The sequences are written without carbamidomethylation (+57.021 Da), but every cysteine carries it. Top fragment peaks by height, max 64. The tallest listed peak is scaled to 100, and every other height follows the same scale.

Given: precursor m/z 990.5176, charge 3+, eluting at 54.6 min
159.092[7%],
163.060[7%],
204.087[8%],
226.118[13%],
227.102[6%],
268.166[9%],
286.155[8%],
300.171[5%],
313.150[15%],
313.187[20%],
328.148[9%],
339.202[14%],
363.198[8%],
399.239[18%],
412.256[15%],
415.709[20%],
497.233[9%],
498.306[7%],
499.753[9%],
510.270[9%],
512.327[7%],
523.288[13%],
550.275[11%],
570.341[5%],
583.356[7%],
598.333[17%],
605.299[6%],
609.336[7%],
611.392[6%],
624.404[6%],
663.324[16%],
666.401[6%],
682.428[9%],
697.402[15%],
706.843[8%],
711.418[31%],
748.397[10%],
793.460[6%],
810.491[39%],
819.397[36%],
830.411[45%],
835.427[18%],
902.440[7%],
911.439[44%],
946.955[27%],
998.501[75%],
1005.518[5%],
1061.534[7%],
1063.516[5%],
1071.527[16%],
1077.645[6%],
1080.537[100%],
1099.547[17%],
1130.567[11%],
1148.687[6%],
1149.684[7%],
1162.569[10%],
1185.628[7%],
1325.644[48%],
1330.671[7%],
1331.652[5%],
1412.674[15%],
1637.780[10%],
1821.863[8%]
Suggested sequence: LAQVWLVPGLAPSPQSPETPAPQNQTSR (near certain)
Modifications: none; Elemental formula: C132H209N37O41; Calculated monoisotopic mass: 2968.5407 Da; Mass error: -3.3 ppm; Intensity explained: 82%; Protein match: Protein Z-dependent protease inhibitor (SERPINA10, Q9UK55); Species: Homo sapiens; Order not fixed by the main ion series: L1-Q3, P8-L10, P12-S13, P14-Q15, P17-E18, P20-A21, P22-Q23, N24-Q25, T26-R28
Assignments: [(1080.54, "y21^2"), (998.50, "y9"), (1325.64, "y12"), (830.41, "y7"), (911.44, "y17^2"), (810.49, "b7"), (819.40, "y15^2"), (711.42, "b6"), (946.96, "y18^2"), (415.71, "y7^2"), (313.19, "b3"), (399.24, "internal VWL"), (1099.55, "y10"), (598.33, "b5"), (663.32, "y12^2"), (1071.53, "y21-H2O^2"), (1412.67, "y13"), (412.26, "b4"), (313.15, "internal SPQ"), (339.20, "internal PGLA"), (226.12, "internal PQ"), (523.29, "internal PGLAPS"), (550.28, "y10^2"), (1637.78, "y15"), (268.17, "internal PGL"), (497.23, "internal PSPQS"), (328.15, "internal PET"), (499.75, "y9^2"), (706.84, "y13^2"), (286.16, "internal VW"), (1821.86, "y17"), (363.20, "y3"), (1149.68, "b11 13C"), (159.09, "imm(W)"), (498.31, "internal VWLV"), (902.44, "y17-H2O^2"), (1148.69, "b11"), (1077.65, "b10"), (793.46, "b7-NH3"), (605.30, "y5"), (227.10, "internal PE"), (570.34, "a5"), (300.17, "internal WL")]

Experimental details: Derived from Homo sapiens. Fragmented by HCD.